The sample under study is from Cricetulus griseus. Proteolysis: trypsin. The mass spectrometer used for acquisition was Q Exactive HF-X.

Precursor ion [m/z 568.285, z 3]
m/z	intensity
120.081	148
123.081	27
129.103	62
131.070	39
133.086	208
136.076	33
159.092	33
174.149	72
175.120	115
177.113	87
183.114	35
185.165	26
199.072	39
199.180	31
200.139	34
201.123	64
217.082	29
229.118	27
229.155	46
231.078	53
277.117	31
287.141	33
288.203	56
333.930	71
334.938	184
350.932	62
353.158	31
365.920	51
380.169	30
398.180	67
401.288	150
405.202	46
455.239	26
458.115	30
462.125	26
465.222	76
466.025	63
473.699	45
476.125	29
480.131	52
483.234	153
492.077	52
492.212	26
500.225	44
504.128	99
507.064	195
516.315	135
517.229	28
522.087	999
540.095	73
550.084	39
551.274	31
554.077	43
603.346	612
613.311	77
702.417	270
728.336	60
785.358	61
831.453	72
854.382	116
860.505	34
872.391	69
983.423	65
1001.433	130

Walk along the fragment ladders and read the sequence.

Precursor (3+) at m/z 568.285: neutral mass 1701.833 Da.

The y series is read from the C-terminus and starts from water plus a proton (19.018):
y1 175.120: +156.102 = R
y2 288.203: +113.083 = L/I
y3 401.288: +113.085 = L/I
y4 516.315: +115.027 = D
y5 603.346: +87.031 = S
y6 702.417: +99.071 = V
y7 831.453: +129.036 = E
The whole peptide (MH+) lies 871.39 above the last y ion, matching a gap, not read here

b series | from N-terminus | start H+ (1.007):
b 353.158: +352.151 = a gap, not read here
b 500.225: +147.067 = F
b 613.311: +113.086 = L/I
b 728.336: +115.025 = tentatively D
b 785.358: +57.022 = G
b 872.391: +87.033 = S
b 1001.433: +129.042 = E

From these steps alone: {352.151}FL{115.025}GSEVSDLLR. L stands for leucine or isoleucine, which have the same mass.

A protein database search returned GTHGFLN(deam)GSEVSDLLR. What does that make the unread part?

The gap of 352.151 is GTHG, calculated 352.150.
The gap of 115.025 is N(deam), calculated 115.027.
Total: 1701.832 Da calculated, 1701.833 Da from the precursor.

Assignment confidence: secure
Explained peaks:
175.120 → y1
288.203 → y2
401.288 → y3
516.315 → y4
603.346 → y5
702.417 → y6
831.453 → y7
353.158 → b4
500.225 → b5
613.311 → b6
728.336 → b7
785.358 → b8
872.391 → b9
1001.433 → b10
854.382 → b9-18
983.423 → b10-18
492.212 → b10-18(2+)
455.239 → internal HGFL
120.081 → immonium F